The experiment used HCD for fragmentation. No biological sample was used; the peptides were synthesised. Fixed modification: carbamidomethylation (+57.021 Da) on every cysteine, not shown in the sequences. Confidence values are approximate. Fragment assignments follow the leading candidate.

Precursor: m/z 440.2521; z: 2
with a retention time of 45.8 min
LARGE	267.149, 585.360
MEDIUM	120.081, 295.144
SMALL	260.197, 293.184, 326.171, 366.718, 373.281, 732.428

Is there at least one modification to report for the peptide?
No, none to report.

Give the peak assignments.
m/z 585.360: y5
m/z 267.149: a2
m/z 120.081: immonium F
m/z 295.144: b2
m/z 293.184: y5++
m/z 732.428: y6
m/z 326.171: internal PDI
m/z 373.281: y3
m/z 366.718: y6++
m/z 260.197: y2

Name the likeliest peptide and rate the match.
FFPDIIK [0.95]

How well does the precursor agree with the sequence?
theoretical_mz=440.2524; error=-0.6 ppm.

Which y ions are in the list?
y2, y3, y5 and y6.

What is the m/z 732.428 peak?
The peak at m/z 732.428 comes from y6, that is, the last 6 residues (FPDIIK), charge 1+.